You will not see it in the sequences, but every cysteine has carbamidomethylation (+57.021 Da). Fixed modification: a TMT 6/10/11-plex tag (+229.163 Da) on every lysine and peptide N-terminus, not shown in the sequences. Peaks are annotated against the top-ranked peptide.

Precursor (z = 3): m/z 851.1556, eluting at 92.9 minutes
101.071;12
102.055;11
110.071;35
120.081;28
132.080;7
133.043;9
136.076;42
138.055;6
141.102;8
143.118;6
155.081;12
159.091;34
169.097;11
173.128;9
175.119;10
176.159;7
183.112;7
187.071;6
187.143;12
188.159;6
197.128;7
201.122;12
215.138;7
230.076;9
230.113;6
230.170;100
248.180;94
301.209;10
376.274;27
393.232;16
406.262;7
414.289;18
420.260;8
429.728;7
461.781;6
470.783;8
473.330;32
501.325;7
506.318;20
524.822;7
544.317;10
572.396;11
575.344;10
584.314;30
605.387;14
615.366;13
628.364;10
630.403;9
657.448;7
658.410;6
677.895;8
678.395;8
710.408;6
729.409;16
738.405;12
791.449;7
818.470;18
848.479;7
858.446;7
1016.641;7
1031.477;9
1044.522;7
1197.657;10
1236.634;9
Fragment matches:
y1 +K	376.274
y2 +P	473.330
y5 +GEK	1016.641
y7 2+ +LW	658.410
b1 +Y	393.232
b2 +L	506.318
b3 +V	605.387
b5 +WG	848.479
b9	1236.634
imm E	102.055
imm Y	136.076
imm W	159.091
cleaved tag	230.170
Peptide candidates:
* YLVWGVSSDLWGEKPK | 99%
PTMs: only the fixed ones
Elemental formula: C113[13C]12H190N23[15N]3O30
Explained intensity: 35%
Protein match: Complement C3 (C3, Q2UVX4)
Residues: 1600-1615
Observed mass: 2550.445 Da
Order not fixed by the main ion series: W4-G5, V6-D9, L10-W11, G12-K14

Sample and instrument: The sample was sourced from Bos taurus. Experimental condition: strain: Holstein; material: blood plasma. Protease: trypsin. Acquisition was done on Q Exactive Plus.